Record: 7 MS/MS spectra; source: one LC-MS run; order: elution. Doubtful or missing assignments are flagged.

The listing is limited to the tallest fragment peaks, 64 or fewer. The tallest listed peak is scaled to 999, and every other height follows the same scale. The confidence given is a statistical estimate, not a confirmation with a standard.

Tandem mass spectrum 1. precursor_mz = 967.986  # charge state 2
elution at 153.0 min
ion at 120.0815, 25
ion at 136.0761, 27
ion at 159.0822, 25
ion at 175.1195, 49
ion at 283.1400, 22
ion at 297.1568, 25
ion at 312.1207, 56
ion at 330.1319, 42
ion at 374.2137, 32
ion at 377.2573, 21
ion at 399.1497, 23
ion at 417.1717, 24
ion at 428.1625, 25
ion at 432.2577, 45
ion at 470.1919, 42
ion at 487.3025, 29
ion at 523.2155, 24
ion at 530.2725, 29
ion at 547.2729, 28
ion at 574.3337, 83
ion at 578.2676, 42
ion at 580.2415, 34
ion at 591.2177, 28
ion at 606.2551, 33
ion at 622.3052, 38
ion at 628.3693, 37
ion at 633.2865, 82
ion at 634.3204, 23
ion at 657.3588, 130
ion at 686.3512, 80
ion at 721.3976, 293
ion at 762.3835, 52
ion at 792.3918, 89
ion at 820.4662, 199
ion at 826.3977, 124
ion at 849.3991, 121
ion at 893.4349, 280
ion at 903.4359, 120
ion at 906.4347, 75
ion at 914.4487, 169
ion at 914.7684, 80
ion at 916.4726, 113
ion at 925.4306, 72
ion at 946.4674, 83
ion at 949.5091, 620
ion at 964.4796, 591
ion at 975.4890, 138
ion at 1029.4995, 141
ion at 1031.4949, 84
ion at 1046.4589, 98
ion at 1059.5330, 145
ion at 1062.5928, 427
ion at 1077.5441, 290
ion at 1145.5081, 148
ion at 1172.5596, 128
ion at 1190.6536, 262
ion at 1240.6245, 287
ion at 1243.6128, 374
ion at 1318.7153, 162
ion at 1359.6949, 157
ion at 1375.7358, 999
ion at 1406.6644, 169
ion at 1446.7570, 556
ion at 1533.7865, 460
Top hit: EEAASAGQQLEVFSLAQR at M+1, firm
PTMs: none | Bonds covered: 14 of 17
Matched peaks: 120.0815 -> immonium F; 175.1195 -> y1; 312.1207 -> b3-H2O; 330.1319 -> b3; 374.2137 -> y3; 470.1919 -> b5-H2O; 487.3025 -> y4; 574.3337 -> y5; 721.3976 -> y6; 820.4662 -> y7; 949.5091 -> y8; 1062.5928 -> y9; 1190.6536 -> y10; 1318.7153 -> y11; 1375.7358 -> y12; 1446.7570 -> y13; 1533.7865 -> y14

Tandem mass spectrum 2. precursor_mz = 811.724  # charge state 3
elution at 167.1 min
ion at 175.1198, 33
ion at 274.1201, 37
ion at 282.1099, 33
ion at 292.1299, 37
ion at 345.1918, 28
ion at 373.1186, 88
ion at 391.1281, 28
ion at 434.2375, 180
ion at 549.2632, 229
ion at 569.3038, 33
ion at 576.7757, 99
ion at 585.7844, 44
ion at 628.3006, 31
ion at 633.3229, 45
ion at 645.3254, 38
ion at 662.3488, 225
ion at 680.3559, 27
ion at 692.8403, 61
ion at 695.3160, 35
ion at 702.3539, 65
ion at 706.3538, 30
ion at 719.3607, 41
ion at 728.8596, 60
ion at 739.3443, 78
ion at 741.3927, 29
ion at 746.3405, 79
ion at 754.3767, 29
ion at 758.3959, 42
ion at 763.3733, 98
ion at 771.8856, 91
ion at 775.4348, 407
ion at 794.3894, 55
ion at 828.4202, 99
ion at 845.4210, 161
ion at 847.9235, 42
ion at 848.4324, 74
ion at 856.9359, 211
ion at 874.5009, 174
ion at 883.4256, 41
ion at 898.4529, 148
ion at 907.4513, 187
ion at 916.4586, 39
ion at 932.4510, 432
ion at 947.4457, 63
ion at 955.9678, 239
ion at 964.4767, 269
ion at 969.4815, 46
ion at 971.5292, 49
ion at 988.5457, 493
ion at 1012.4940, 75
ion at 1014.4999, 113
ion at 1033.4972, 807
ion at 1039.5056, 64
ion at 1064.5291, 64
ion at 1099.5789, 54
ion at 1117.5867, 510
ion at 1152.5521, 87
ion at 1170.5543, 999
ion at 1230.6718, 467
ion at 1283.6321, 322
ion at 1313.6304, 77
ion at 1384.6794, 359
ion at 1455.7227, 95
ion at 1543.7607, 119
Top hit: EC(+57.02)TLNTGLSATLHTSSTSFTFR at M+2, good
PTMs: carbamidomethylation on C2 | Bonds covered: 15 of 21
Matched peaks: 175.1198 -> y1; 373.1186 -> b3-H2O; 391.1281 -> b3; 576.7757 -> y10-H2O++; 585.7844 -> y10++; 633.3229 -> y11-H2O++; 692.8403 -> y12++; 719.3607 -> y13-H2O++; 758.3959 -> y6; 763.3733 -> y14-NH3++; 771.8856 -> y14++; 828.4202 -> y15++; 845.4210 -> y7; 847.9235 -> y16-H2O++; 848.4324 -> y16-NH3++; 856.9359 -> y16++; 898.4529 -> y17-H2O++; 907.4513 -> y17++; 932.4510 -> y8; 955.9678 -> y18-NH3++; 964.4767 -> y18++; 1012.4940 -> y19-NH3++; 1033.4972 -> y9; 1152.5521 -> y10-H2O; 1170.5543 -> y10; 1283.6321 -> y11; 1384.6794 -> y12; 1455.7227 -> y13

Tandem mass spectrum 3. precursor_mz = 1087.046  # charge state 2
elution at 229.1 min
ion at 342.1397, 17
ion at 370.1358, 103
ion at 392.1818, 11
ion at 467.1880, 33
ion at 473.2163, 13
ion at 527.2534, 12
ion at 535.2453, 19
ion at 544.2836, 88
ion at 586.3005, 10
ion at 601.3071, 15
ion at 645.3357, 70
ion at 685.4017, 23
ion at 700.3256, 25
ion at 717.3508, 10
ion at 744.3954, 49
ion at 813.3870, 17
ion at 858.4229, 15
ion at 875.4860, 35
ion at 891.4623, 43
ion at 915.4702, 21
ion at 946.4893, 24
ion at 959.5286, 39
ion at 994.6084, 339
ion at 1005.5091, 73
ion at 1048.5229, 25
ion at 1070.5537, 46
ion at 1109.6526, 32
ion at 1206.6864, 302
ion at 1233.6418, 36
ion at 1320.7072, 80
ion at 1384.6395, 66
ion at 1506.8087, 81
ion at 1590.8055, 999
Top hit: VYELC(+57.02)WNPDPVITLQPAR at M+2, fair; VYELC(+57.02)WN(+0.98)PDPVITLQPAR at M+1, speculative
Matched peaks (best match): 392.1818 -> b3; 685.4017 -> y6; 994.6084 -> y9; 1206.6864 -> y11; 1506.8087 -> y13

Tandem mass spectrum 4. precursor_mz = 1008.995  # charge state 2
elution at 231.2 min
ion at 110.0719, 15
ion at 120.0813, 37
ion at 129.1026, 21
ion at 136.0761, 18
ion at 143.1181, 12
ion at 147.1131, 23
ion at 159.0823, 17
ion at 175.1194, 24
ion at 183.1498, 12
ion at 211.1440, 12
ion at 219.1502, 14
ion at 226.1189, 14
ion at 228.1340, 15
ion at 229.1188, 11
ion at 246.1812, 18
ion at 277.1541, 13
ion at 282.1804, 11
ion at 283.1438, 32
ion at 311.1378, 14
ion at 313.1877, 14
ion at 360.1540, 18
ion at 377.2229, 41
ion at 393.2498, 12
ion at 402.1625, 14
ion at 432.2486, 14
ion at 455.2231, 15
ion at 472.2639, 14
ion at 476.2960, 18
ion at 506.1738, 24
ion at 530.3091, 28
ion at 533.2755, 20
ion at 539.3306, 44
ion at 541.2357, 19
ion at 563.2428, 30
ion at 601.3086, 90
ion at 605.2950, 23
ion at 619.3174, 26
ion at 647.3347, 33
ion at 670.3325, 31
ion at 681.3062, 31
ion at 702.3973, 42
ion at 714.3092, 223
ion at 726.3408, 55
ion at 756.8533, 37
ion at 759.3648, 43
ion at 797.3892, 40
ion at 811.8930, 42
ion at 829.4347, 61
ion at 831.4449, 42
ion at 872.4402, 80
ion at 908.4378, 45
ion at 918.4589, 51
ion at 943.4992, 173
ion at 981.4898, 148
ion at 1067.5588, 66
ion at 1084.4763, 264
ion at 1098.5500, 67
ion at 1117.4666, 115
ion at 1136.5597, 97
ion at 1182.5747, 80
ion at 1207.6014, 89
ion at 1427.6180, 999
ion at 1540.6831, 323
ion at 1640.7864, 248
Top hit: FYEERFPDVEDLVMVK at M+1, good
PTMs: none | Bonds covered: 7 of 15
Matched peaks: 120.0813 -> immonium F; 129.1026 -> y1-H2O; 136.0761 -> immonium Y; 147.1131 -> y1; 229.1188 -> int VE; 246.1812 -> y2; 283.1438 -> a2; 311.1378 -> b2; 360.1540 -> int FPD; 377.2229 -> y3; 476.2960 -> y4; 714.3092 -> b11++; 1084.4763 -> b8; 1427.6180 -> b11; 1540.6831 -> b12

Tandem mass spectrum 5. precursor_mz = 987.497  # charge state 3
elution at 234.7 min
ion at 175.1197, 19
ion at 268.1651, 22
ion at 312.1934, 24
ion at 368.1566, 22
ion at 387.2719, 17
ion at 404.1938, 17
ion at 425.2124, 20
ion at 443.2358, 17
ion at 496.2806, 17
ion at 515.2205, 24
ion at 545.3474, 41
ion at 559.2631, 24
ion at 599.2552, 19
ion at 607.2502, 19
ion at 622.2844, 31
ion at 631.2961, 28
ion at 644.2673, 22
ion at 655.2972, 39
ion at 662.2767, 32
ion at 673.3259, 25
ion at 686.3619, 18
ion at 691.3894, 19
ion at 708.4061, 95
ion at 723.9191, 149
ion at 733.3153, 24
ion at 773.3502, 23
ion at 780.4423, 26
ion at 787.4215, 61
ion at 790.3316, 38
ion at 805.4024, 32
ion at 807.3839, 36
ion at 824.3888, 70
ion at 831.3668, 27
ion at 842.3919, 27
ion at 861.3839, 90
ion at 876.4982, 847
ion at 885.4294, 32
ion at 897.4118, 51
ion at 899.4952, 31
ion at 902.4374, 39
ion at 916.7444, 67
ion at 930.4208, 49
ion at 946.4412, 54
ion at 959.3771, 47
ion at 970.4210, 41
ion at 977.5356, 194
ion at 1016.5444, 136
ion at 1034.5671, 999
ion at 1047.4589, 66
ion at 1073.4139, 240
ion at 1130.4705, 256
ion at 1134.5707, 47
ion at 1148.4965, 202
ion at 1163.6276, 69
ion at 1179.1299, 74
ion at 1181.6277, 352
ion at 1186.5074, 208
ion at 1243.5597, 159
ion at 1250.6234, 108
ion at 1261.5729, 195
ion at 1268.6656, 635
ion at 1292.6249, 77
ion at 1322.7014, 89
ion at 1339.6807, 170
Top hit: GAGAFEEQAGETIIGSTASFGTPAYGTVLR at M+2, firm
PTMs: none | Bonds covered: 16 of 29
Matched peaks: 175.1197 -> y1; 387.2719 -> y3; 404.1938 -> b5; 515.2205 -> b6-H2O; 545.3474 -> y5; 644.2673 -> b7-H2O; 662.2767 -> b7; 691.3894 -> y6-NH3; 708.4061 -> y6; 790.3316 -> b8; 861.3839 -> b9; 876.4982 -> y8; 977.5356 -> y9; 1016.5444 -> y10-H2O; 1034.5671 -> y10; 1130.4705 -> b12-H2O; 1148.4965 -> b12; 1163.6276 -> y11-H2O; 1181.6277 -> y11; 1243.5597 -> b13-H2O; 1261.5729 -> b13; 1268.6656 -> y12; 1339.6807 -> y13

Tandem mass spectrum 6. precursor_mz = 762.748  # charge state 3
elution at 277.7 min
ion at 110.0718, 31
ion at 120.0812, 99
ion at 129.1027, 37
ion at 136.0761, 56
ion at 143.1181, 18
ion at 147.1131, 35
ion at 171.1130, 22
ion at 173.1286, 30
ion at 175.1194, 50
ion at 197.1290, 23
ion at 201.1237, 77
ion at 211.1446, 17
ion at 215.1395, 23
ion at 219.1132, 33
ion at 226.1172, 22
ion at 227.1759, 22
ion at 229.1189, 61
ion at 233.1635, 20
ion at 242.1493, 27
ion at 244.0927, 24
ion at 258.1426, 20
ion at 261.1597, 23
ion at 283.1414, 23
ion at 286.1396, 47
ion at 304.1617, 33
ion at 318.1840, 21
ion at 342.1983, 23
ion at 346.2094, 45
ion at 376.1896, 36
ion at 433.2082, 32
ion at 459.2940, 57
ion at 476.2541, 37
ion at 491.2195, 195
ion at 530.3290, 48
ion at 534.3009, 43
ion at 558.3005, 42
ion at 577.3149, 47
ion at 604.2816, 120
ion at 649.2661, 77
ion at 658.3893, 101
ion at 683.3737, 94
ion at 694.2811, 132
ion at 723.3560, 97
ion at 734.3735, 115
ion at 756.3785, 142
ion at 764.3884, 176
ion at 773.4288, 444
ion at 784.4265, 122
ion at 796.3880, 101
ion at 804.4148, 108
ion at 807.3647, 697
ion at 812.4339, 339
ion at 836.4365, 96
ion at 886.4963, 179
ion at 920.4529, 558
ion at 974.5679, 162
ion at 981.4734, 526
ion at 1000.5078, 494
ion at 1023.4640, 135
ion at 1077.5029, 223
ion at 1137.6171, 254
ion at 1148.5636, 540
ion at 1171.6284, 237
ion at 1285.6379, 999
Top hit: VNRLEAETSLGDLLDQALQAK at M+2, firm
PTMs: none | Bonds covered: 12 of 20
Matched peaks: 129.1027 -> y1-H2O; 147.1131 -> y1; 201.1237 -> y2-NH3; 286.1396 -> int LGD; 342.1983 -> b6++; 346.2094 -> y3; 459.2940 -> y4; 530.3290 -> y5; 577.3149 -> y11-H2O++; 658.3893 -> y6; 683.3737 -> b6; 756.3785 -> y7-NH3; 773.4288 -> y7; 812.4339 -> b7; 886.4963 -> y8; 1000.5078 -> b9; 1171.6284 -> y11; 1285.6379 -> b12

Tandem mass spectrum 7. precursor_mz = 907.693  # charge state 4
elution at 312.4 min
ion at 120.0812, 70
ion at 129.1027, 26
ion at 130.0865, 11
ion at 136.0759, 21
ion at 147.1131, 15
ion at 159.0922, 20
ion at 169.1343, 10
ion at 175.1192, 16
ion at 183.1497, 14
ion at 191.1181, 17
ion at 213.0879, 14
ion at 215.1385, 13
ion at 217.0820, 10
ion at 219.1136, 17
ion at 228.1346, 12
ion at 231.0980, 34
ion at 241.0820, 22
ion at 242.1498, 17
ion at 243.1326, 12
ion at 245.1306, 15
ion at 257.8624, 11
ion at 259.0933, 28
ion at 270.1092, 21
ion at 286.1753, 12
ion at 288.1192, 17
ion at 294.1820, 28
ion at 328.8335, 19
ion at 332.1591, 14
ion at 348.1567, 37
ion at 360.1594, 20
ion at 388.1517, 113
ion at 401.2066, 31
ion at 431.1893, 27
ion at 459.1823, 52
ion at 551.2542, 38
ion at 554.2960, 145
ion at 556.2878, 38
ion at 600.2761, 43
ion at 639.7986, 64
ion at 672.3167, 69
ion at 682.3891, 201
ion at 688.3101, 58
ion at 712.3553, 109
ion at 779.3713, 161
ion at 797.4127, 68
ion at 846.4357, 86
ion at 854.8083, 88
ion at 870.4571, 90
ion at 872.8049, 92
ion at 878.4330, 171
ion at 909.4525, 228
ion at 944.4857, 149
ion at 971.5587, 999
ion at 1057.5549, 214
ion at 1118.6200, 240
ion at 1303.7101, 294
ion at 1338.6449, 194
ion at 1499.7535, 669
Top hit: EEFAEATIGHSPDETDTALIWQQLFDKPYFK at M+1, good
PTMs: none | Bonds covered: 9 of 30
Matched peaks: 120.0812 -> immonium F; 129.1027 -> y1-H2O; 130.0865 -> y1-NH3; 136.0759 -> immonium Y; 147.1131 -> y1; 159.0922 -> immonium W; 228.1346 -> y5+++; 231.0980 -> a2; 241.0820 -> b2-H2O; 259.0933 -> b2; 270.1092 -> int DTA-H2O; 286.1753 -> int ATI; 288.1192 -> int DTA; 294.1820 -> y2; 348.1567 -> int EFA; 388.1517 -> b3-H2O; 459.1823 -> b4-H2O; 554.2960 -> y4; 556.2878 -> int IWQQ; 682.3891 -> y5; 797.4127 -> y6; 944.4857 -> y7; 1057.5549 -> y8; 1499.7535 -> y11

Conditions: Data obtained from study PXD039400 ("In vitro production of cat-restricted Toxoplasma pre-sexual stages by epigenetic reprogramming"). Organisms in this study: Homo sapiens and Toxoplasma gondii RH. Experimental condition: strain: RH AP2XII-1 mAID / AP2XI-2 mAID; material: infected human foreskin fibroblast cells; genotype: AP2XII-1 and AP2XI-2 conditional double knockdown (auxin-inducible degron); treatment: indole-3-acetic acid (AP2 depletion); time: 48 h; medium: DMEM with 10% fetal bovine serum. enzyme=trypsin. Mass spectrometer used: Q Exactive HF.